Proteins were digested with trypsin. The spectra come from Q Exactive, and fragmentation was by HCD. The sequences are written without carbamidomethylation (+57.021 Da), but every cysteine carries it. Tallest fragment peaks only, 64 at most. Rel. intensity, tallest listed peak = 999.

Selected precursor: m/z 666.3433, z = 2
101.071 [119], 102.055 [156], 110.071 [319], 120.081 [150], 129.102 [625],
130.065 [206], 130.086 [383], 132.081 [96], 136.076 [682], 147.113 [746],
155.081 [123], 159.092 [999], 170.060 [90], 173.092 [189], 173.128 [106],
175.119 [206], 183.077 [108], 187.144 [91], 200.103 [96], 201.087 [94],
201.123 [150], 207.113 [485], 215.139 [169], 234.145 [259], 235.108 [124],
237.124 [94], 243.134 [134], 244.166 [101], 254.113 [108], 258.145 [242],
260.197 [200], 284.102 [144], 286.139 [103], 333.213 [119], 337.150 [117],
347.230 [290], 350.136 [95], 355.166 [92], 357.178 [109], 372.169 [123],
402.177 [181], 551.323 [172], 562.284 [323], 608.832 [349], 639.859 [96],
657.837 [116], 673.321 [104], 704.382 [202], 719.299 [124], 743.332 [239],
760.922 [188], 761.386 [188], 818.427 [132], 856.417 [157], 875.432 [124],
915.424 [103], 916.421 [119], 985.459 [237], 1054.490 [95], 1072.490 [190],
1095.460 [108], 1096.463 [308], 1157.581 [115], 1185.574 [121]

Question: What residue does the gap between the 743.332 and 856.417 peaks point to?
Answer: The gap amounts to 113.085; the matching residue is leucine or isoleucine (L/I) at residue mass 113.084.

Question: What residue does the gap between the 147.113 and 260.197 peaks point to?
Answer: Between the peaks lies a gap of 113.084, matching leucine or isoleucine (L/I), for which the residue mass is 113.084.

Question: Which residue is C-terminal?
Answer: The residue is lysine (K).

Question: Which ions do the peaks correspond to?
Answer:
y1	147.113
y2	260.197
y3	347.230
y10(2+)	608.832
b6	743.332
b6(2+)	372.169
b7	856.417
b8	985.459
b9	1072.490
b10	1185.574
y1-H2O	129.102
y1-NH3	130.086
b9-H2O	1054.490
a10	1157.581
parent-NH3(2+)	657.837
int DLQ	357.178
imm Q	101.071
imm E	102.055

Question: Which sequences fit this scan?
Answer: DDRDLQIESLK
Confidence: 99%

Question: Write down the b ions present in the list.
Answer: b6, b7, b8, b9 and b10.

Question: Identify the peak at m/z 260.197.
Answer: m/z 260.197 corresponds to y2, i.e. the last 2 residues (LK), charge 1+.